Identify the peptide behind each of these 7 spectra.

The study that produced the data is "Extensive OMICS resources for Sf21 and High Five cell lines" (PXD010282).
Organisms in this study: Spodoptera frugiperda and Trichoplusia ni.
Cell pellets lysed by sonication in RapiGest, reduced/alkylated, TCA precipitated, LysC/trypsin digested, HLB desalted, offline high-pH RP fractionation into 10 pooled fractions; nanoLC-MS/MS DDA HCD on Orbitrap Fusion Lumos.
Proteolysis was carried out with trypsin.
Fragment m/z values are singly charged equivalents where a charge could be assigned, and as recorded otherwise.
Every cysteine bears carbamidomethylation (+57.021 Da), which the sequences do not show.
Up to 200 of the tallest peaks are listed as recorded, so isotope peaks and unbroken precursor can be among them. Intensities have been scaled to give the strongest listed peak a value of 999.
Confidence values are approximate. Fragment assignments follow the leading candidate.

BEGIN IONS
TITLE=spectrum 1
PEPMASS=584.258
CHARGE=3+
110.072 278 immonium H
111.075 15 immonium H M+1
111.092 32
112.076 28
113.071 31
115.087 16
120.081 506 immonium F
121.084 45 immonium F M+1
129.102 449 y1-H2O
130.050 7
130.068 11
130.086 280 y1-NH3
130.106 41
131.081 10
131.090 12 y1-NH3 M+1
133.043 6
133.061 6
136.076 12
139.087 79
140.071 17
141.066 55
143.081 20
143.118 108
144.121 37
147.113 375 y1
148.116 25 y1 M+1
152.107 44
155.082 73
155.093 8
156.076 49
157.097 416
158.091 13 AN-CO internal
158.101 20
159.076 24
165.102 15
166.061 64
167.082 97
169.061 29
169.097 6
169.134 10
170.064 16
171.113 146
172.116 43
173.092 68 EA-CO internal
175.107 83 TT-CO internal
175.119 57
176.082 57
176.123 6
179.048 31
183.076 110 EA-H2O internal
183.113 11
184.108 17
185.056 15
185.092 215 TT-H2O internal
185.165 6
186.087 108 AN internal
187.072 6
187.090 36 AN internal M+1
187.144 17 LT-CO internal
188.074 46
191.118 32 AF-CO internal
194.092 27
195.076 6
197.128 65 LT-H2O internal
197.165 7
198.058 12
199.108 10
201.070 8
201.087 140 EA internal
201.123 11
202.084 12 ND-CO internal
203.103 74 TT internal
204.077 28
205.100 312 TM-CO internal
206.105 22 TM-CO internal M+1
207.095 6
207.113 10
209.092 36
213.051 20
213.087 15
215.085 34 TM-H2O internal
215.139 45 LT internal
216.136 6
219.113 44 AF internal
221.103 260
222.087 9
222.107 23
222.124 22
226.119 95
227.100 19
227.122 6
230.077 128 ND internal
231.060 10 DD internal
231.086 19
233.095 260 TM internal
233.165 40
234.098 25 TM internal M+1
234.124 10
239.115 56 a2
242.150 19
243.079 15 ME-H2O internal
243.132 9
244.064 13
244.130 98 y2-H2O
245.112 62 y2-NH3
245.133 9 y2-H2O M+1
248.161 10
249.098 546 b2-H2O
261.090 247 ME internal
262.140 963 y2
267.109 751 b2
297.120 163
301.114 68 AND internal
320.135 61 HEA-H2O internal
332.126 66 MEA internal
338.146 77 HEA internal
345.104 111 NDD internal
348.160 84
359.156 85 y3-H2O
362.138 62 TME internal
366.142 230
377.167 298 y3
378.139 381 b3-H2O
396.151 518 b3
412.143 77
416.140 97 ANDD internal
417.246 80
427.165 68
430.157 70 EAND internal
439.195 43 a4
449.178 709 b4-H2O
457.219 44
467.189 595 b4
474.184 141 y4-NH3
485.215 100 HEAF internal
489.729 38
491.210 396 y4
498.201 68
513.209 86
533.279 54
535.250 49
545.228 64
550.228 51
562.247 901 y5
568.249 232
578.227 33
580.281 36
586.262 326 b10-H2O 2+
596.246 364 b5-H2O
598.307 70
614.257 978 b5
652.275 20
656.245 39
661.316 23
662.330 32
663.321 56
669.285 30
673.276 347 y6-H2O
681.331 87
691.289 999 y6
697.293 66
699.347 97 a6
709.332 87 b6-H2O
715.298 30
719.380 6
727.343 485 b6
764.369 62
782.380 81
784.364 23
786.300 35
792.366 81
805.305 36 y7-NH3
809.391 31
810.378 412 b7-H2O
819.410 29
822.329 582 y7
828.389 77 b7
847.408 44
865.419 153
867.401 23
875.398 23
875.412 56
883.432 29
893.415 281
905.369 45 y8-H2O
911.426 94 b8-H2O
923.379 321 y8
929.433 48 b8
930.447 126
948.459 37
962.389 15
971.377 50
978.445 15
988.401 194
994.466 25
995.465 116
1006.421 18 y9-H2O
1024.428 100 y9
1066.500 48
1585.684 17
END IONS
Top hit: EHEAFLTTMEANDDK, almost certain, 99%

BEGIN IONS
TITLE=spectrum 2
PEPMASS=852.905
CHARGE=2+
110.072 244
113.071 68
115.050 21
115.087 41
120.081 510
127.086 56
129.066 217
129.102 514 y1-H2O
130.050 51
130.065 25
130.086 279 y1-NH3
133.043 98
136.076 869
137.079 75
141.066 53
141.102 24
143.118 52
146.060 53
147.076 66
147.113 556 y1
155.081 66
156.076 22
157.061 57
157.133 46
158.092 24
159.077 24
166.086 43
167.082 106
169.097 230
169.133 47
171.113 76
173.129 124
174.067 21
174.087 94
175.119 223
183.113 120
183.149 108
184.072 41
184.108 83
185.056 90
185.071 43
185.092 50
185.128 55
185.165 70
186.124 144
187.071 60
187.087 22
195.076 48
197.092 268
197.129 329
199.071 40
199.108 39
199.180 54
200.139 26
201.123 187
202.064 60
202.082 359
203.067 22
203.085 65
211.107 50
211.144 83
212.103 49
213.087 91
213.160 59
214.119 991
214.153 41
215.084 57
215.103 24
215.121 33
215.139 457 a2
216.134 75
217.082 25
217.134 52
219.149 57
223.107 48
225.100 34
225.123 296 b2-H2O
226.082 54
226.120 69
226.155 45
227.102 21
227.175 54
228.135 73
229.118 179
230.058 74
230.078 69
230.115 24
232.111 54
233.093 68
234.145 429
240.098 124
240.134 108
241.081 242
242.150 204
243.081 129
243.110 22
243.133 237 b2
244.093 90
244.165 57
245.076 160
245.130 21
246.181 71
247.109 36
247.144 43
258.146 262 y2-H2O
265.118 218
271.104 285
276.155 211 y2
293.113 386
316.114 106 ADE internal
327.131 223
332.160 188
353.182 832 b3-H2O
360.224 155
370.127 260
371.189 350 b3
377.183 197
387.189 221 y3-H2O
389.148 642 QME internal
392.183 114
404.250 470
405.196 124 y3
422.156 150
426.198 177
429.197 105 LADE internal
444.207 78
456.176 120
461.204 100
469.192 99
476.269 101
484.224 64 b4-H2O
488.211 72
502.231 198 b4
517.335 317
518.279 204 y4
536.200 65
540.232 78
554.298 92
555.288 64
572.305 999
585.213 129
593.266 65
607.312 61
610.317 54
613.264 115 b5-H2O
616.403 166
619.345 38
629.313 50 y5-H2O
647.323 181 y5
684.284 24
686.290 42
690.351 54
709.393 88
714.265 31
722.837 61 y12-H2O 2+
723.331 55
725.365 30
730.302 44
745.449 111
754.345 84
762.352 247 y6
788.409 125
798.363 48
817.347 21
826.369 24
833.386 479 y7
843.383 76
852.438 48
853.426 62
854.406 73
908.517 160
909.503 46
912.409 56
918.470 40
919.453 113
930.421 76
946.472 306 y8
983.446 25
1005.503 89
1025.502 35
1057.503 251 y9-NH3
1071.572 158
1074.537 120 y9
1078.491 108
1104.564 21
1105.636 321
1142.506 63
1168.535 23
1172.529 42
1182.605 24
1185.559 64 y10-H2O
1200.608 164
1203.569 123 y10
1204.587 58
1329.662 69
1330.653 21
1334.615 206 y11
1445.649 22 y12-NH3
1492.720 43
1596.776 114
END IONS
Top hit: ELQMEQLADELEEK, almost certain, 99%

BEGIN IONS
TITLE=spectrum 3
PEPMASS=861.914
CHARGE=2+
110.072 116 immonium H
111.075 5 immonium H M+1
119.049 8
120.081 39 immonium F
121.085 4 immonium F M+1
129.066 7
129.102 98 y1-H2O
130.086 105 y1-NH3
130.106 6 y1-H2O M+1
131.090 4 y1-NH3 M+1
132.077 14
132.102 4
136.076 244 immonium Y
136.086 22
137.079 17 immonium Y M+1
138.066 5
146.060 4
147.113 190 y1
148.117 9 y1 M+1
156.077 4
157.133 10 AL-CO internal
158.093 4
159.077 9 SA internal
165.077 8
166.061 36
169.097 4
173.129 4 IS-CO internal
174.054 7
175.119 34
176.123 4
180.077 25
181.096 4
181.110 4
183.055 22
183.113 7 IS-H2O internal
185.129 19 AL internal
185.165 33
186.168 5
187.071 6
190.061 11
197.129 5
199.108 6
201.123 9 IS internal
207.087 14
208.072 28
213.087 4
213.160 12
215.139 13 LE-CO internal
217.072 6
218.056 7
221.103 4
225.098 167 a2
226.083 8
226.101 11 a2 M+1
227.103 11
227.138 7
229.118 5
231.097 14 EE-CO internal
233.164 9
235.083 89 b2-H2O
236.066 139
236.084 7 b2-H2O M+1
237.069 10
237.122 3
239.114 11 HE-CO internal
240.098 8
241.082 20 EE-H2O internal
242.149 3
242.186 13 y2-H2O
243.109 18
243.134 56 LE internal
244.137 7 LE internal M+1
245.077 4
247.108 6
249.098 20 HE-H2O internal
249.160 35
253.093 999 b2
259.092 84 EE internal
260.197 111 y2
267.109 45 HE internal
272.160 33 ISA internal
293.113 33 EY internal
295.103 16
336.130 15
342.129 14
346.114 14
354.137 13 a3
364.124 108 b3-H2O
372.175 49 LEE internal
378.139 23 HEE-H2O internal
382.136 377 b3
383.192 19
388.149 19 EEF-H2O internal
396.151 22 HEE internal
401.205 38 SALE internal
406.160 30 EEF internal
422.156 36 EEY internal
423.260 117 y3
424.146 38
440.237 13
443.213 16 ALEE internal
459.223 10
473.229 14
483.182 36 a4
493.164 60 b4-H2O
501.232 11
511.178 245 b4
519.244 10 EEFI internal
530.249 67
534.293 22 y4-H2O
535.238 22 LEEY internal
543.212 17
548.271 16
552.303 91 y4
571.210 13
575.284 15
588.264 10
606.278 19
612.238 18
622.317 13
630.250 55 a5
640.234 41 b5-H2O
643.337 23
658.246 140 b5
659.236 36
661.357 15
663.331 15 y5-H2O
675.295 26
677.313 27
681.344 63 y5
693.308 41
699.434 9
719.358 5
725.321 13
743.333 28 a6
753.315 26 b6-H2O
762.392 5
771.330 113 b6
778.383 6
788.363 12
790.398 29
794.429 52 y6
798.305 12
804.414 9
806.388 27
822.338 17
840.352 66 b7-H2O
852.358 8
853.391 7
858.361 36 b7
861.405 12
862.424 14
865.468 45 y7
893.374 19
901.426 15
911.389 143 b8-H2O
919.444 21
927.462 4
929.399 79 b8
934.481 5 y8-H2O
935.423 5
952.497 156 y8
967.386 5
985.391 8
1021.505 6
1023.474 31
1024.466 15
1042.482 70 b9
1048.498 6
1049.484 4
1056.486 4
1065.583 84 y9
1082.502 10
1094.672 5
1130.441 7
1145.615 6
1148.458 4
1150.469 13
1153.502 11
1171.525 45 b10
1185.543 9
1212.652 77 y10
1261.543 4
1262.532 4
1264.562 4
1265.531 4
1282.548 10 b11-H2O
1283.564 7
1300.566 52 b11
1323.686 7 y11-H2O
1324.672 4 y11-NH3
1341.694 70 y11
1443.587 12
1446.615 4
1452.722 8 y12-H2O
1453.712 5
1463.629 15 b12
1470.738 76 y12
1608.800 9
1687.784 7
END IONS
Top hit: DHEEFISALEEYIK, almost certain, 99%

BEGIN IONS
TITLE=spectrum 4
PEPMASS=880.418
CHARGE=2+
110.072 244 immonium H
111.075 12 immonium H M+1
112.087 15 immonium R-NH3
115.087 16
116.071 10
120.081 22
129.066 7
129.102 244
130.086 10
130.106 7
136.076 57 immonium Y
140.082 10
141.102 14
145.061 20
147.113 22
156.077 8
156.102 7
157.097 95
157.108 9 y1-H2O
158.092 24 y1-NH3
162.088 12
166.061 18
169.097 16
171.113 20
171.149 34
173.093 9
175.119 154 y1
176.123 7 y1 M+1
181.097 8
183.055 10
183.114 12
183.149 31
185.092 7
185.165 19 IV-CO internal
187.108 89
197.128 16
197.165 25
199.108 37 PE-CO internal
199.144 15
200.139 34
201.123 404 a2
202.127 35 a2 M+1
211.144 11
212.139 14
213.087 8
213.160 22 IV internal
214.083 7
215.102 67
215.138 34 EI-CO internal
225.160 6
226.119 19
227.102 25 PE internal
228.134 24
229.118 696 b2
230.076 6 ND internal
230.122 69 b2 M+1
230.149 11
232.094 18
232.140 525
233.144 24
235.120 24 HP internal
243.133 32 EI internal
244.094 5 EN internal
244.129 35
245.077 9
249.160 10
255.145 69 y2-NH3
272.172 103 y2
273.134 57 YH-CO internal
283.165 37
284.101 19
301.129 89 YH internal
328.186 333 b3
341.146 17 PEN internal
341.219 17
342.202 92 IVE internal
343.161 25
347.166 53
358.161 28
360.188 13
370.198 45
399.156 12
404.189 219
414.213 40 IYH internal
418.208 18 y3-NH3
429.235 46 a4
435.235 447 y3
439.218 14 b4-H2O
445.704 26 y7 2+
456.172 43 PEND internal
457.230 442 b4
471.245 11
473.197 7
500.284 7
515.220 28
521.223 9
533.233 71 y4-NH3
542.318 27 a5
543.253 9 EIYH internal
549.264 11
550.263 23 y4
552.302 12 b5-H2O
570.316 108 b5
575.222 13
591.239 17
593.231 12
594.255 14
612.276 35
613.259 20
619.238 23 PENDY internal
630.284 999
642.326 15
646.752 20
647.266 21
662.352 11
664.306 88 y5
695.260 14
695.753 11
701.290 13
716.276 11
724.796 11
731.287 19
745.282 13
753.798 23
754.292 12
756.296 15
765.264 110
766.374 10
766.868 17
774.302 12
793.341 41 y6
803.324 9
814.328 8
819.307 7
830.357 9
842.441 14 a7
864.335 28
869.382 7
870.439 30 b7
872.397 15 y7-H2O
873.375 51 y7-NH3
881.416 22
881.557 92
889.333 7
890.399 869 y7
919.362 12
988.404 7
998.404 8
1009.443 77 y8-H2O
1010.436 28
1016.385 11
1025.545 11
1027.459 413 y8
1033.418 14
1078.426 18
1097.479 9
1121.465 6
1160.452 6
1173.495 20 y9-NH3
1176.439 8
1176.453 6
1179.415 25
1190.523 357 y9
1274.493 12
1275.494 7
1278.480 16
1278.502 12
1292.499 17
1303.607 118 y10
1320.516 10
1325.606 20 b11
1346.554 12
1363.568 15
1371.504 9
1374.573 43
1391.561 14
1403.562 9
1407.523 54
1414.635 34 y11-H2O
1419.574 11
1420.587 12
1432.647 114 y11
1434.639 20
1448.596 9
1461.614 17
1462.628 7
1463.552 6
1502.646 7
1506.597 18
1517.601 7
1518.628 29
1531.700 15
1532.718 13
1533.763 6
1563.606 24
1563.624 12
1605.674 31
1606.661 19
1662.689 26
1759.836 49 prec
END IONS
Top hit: DIVEIYHPENDYPR, almost certain, 99%

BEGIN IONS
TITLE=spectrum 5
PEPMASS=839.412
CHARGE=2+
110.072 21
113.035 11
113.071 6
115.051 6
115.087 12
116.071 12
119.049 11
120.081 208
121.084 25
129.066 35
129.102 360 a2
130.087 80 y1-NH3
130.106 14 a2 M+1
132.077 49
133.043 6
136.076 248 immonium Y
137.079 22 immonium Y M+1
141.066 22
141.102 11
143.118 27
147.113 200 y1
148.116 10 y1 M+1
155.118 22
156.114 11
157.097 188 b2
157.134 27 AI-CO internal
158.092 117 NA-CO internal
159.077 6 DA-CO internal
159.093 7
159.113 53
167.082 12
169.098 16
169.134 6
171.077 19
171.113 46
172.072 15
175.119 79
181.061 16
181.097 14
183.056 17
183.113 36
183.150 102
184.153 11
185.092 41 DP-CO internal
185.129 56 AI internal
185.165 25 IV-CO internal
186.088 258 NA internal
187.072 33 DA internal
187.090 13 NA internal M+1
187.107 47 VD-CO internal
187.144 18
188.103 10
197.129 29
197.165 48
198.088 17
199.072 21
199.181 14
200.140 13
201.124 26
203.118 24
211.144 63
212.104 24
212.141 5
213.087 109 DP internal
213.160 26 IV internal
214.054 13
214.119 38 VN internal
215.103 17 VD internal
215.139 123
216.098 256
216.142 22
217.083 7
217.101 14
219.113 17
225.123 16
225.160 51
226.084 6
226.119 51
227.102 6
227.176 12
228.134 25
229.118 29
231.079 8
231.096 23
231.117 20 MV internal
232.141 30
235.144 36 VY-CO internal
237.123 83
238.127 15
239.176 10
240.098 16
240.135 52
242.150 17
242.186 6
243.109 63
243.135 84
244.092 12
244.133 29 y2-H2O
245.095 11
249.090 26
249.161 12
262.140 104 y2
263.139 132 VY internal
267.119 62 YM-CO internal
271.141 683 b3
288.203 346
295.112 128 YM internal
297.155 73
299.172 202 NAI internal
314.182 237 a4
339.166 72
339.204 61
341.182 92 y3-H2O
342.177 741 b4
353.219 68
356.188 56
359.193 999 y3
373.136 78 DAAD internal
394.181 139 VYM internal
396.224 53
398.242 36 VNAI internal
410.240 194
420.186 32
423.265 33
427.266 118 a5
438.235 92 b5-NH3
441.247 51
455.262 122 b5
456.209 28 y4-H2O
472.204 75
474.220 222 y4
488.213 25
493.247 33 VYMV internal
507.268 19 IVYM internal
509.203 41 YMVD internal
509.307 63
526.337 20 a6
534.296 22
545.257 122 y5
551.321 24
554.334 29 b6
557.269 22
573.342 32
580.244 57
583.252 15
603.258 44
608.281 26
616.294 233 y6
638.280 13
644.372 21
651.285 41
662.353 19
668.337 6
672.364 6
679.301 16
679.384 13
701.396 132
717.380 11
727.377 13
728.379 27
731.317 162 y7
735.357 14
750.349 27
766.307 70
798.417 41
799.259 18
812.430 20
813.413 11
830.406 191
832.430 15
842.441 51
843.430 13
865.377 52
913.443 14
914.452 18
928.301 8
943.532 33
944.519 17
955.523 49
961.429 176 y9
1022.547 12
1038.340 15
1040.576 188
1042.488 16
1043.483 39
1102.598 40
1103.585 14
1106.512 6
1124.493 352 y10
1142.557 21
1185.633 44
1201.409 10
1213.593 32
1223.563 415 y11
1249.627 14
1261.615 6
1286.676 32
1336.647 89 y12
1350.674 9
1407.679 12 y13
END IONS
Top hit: GVNAIVYMVDAADPDK, almost certain, 99%

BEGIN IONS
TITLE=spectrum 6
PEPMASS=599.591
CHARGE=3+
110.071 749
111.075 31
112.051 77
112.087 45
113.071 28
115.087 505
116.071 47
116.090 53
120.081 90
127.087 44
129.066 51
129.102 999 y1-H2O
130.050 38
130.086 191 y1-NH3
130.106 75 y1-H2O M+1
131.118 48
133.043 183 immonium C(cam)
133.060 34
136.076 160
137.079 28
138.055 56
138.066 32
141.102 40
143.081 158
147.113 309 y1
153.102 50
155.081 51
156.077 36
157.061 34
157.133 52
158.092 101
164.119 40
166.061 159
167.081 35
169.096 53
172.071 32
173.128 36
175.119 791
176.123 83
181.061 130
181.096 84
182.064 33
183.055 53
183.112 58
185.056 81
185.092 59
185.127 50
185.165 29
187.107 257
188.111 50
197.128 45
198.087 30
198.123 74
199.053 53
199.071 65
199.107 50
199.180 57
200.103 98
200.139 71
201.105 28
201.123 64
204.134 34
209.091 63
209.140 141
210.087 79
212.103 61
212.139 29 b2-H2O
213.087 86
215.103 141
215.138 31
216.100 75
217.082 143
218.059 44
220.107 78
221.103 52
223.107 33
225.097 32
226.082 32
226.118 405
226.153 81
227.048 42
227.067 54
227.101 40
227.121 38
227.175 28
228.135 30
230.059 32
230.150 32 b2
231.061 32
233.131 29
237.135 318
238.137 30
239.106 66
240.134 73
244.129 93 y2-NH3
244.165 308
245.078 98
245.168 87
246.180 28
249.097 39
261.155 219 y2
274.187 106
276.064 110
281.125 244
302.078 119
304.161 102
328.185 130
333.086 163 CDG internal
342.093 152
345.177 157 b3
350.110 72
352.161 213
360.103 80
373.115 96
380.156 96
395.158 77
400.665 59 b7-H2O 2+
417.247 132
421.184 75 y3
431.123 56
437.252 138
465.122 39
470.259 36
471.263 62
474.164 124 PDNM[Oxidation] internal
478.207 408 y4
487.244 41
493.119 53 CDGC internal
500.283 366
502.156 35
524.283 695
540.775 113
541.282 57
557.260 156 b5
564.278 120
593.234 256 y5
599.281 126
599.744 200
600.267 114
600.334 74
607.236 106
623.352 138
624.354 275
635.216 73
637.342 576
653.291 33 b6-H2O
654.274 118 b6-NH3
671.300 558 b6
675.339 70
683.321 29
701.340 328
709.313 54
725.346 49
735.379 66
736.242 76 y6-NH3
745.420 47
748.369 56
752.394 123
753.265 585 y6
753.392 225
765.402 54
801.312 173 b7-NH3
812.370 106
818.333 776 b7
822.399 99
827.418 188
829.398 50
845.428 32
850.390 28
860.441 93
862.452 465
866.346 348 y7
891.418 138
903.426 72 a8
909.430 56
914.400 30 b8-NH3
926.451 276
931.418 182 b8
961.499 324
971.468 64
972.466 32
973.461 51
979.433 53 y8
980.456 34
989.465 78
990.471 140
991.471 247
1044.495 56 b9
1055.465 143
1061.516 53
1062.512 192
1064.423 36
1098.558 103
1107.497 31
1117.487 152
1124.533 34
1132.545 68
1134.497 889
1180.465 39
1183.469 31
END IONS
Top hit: KTDPDNM[Oxidation]LLCDGCNK, almost certain, 99%

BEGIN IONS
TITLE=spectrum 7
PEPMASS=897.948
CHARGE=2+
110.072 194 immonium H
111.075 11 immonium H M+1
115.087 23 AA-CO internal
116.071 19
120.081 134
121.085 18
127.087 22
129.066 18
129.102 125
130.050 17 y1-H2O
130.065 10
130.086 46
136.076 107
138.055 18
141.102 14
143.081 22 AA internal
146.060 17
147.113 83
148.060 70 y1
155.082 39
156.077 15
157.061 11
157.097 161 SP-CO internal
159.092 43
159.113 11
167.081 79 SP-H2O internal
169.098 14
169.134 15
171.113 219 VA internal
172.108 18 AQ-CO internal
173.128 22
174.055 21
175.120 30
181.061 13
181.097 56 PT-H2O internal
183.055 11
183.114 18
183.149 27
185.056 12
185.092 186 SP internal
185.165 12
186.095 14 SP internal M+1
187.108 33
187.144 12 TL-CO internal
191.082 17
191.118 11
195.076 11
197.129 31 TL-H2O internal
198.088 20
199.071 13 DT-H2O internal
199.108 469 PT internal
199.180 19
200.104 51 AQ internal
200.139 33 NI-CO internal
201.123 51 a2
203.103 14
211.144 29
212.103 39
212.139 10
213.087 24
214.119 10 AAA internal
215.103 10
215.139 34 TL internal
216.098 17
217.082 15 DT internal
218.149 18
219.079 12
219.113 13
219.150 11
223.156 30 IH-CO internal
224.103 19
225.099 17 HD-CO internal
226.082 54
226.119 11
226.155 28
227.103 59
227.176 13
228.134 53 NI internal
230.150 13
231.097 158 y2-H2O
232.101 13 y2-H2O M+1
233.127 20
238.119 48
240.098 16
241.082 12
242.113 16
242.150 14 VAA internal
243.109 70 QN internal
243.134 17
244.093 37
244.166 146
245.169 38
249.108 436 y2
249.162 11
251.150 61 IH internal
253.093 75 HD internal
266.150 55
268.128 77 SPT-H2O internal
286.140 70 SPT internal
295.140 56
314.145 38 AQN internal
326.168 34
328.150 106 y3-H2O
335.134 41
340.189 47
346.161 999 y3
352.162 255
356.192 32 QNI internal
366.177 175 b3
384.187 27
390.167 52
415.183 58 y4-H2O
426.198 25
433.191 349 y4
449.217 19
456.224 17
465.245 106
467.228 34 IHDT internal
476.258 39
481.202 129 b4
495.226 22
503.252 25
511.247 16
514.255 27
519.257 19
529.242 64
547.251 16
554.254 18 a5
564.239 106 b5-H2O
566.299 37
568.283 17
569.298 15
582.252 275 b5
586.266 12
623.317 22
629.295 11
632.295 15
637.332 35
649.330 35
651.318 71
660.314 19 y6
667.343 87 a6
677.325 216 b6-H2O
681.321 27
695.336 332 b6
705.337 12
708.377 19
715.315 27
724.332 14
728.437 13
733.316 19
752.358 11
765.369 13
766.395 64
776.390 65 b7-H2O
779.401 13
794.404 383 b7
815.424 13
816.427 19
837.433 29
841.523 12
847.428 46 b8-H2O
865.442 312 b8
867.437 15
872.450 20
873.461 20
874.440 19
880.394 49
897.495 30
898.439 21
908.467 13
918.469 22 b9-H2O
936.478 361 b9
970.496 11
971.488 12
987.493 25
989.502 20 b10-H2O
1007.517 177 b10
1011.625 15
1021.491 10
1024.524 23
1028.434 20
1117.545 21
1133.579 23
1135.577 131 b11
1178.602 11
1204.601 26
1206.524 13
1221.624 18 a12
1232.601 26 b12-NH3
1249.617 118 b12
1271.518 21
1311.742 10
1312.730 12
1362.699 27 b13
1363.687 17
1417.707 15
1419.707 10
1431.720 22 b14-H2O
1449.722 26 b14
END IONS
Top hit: DIHDTLVAAAQNISPTE, almost certain, 99%